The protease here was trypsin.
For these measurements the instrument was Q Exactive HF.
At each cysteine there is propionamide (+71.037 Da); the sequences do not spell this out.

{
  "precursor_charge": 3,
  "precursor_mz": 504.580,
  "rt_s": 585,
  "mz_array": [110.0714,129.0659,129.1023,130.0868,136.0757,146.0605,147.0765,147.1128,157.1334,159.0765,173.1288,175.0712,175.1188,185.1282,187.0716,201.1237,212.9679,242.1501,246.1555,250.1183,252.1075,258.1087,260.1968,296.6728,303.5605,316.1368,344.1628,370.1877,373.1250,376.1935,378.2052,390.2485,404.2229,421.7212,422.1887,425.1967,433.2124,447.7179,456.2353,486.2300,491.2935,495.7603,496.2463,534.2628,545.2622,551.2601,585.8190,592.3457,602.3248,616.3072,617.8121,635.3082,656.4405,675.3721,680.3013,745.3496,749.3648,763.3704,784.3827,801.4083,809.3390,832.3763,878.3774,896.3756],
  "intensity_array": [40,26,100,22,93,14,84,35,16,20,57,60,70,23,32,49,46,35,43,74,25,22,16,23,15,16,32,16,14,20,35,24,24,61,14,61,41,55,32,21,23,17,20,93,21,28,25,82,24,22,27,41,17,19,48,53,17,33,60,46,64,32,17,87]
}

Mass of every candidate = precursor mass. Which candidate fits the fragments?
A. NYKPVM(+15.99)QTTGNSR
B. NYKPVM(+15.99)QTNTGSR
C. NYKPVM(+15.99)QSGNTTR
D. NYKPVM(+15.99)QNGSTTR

NYKPVM(+15.99)QTTGNSR, listed as A.

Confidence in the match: 0.99
Ion assignments: 136.0757 is immonium Y; 175.1188 is y1; 250.1183 is a2; 344.1628 is int. PVM(+15.99); 376.1935 is y3; 433.2124 is y4; 486.2300 is b4-NH3; 534.2628 is y5; 602.3248 is b5; 617.8121 is y11^2; 635.3082 is y6; 745.3496 is y7-H2O; 749.3648 is b6; 763.3704 is y7